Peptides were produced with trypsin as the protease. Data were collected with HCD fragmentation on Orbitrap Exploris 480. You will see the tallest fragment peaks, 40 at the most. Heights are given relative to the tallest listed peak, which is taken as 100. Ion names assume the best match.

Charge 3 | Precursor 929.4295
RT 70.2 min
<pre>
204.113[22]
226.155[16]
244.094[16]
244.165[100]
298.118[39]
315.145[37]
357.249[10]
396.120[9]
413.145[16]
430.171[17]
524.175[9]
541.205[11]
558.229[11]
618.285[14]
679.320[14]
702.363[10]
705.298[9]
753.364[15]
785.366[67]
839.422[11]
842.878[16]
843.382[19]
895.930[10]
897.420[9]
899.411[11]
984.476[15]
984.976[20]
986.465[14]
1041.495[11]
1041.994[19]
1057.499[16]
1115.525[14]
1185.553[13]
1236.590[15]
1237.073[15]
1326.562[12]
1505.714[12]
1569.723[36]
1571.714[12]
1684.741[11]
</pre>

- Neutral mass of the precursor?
  The expression (m/z − 1.00728) × 3 evaluates to 2785.267 Da.

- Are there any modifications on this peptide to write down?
  Yes, oxidation on M17.

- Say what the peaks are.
  244.165 = y2 +PK | 357.249 = y3 +L | 702.363 = y6 +DET | 839.422 = y7 +H | 986.465 = y8 +M[+15.9949] | 1057.499 = y9 +A | 1185.553 = y10 +Q | 679.320 = y12++ +TA | 1569.723 = y14 +PD | 785.366 = y14++ | 1684.741 = y15 +D | 842.878 = y15++ | 899.411 = y16++ +L | 984.476 = y18++ +LG | 1041.495 = y19++ +N | 315.145 = b2 +WQ | 430.171 = b3 +D | 558.229 = b4 +Q | 705.298 = b5 +F | 226.155 = y2-H2O | 1505.714 = y14-CH4SO | 753.364 = y14-CH4SO++ | 298.118 = b2-NH3 | 413.145 = b3-NH3 | 541.205 = b4-NH3 | 244.094 = int. QD | 843.382 = y15++ isotope | 984.976 = y18++ isotope | 1041.994 = y19++ isotope

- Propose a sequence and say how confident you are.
  WQDQFNLGLDPDTAQAM[+15.9949]HDETLPK
Certainty: 0.99

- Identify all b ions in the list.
  b2, b3, b4 and b5.

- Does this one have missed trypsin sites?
  There are none.